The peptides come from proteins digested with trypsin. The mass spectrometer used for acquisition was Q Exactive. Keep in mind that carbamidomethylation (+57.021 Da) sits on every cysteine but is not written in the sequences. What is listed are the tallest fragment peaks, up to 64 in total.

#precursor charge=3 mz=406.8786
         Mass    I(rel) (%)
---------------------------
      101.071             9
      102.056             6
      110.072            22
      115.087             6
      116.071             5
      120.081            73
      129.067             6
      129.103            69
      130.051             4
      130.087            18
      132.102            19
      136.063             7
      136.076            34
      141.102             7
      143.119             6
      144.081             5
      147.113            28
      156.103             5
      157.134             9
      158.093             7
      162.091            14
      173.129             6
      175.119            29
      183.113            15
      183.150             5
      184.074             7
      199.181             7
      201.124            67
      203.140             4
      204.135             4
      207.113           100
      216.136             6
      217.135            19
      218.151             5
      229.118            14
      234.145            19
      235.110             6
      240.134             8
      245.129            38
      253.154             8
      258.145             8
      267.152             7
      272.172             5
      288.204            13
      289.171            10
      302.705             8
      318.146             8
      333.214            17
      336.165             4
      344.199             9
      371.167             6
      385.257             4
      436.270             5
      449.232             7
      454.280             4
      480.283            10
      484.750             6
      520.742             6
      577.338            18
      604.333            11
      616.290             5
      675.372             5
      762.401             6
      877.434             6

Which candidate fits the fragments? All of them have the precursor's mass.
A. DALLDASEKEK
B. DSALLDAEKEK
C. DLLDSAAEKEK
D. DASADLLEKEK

Result: C, DLLDSAAEKEK.

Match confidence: very strong
Peaks accounted for: Imm-E (102.056), y1-H2O (129.103), y1-NH3 (130.087), y1 (147.113), a2 (201.124), b2 (229.118), y2-H2O (258.145), y4 2+ (267.152), y5 (604.333), y6 (675.372), y7 (762.401), y8 (877.434)